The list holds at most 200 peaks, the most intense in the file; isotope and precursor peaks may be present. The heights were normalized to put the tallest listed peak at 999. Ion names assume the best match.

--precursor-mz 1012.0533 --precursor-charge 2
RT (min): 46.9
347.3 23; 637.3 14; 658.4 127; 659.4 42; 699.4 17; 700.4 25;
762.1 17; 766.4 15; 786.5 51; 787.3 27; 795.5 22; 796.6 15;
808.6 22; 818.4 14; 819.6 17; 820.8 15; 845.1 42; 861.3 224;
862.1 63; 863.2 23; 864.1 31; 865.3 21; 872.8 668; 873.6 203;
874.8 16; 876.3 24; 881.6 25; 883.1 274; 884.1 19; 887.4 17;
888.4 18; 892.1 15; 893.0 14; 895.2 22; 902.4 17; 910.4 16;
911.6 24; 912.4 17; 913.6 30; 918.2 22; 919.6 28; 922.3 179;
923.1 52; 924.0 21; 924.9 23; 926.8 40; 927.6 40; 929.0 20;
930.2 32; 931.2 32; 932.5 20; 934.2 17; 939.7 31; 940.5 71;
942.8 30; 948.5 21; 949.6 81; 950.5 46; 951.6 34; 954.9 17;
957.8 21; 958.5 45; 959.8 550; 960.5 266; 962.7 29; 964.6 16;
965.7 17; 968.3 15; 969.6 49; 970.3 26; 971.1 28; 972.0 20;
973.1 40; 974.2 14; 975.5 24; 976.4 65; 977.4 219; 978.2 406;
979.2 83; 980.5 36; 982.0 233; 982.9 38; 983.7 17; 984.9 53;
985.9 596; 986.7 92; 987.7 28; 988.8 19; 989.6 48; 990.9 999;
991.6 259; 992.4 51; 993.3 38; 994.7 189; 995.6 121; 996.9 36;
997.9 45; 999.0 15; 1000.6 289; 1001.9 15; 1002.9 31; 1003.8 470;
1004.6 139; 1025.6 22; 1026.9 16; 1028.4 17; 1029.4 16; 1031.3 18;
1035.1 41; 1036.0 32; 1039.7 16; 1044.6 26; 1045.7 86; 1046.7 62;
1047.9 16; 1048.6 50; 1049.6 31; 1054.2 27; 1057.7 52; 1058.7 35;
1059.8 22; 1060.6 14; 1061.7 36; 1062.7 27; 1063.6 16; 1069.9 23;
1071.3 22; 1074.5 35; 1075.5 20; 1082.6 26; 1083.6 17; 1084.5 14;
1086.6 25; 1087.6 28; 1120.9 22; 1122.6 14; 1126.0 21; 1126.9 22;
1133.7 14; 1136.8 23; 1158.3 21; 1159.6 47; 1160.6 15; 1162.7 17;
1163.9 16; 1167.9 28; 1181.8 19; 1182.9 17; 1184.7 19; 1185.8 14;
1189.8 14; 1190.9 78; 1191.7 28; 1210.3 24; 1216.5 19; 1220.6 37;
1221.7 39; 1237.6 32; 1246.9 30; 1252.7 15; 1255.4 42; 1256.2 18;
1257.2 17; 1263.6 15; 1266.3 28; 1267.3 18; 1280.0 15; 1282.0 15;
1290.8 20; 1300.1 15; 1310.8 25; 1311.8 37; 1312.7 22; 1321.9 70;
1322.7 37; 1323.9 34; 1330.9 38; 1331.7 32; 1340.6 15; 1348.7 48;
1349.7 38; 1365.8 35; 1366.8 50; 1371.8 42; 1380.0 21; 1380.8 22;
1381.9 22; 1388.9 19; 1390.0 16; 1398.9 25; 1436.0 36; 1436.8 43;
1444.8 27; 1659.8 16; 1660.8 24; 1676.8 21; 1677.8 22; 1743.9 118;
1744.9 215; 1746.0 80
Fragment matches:
y3 347.3
y6 658.4
y7 786.5
y8 949.6
y9 1048.6
y17 1743.9
y17++ 872.8
y18++ 922.3
b10 975.5
b11 1074.5
b12 1237.6
b13 1365.8
b16 1676.8
y12-NH3 1371.8
b10-NH3 958.5
b12-NH3 1220.6
b13-NH3 1348.7
b14-H2O 1444.8
y6 iso1 659.4
y7 iso1 787.3
y8 iso1 950.5
y9 iso1 1049.6
b11 iso1 1075.5
b13-NH3 iso1 1349.7
b16 iso1 1677.8
Ranked matches: {"(carb)-HVPGGGSVQIVYKPVDLSK": "35%"}
Observed mass: 2022.092 Da

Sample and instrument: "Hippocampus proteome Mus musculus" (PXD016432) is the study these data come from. Sample species: Mus musculus. Digestion of the proteins employed trypsin. Mass spectrometer: Orbitrap Fusion ETD. Fragmentation method: CID. Fragment m/z values are accurate only to about 0.5.